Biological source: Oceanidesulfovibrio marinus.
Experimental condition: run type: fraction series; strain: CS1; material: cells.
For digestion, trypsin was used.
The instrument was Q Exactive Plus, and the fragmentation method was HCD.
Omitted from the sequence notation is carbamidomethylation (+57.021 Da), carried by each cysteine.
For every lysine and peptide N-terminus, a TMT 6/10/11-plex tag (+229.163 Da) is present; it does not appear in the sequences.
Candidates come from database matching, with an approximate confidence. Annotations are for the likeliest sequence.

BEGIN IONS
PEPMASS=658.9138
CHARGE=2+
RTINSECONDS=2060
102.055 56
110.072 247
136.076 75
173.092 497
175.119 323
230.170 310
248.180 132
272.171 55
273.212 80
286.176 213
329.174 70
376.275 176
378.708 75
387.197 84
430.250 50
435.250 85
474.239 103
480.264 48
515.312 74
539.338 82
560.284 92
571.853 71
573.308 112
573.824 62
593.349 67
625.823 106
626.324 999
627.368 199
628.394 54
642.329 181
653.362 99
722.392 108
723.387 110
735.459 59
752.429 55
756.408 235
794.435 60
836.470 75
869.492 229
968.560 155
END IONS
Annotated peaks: 376.275 [y_1]; 430.250 [b_2]; 628.394 [b_4]; 273.212 [a_1]; 102.055 [E immonium]; 230.170 [cleaved tag]
Candidate peptides:
- AEVVEAIK (0.90)
Modifications: only the fixed ones | Elemental formula: C54[13C]8H107N11[15N]2O17 | Monoisotopic mass: 1315.8117 Da | Precursor error: +1.0 ppm | Intensity explained: 12% | Bonds covered: 3 of 7 | Protein match: Large ribosomal subunit protein uL10 (rplJ, A0ABX6NLF8) | Taxon: Oceanidesulfovibrio marinus | Neutral mass: 1315.813 Da | Stretches of unproven order: A1-E2, E5-I7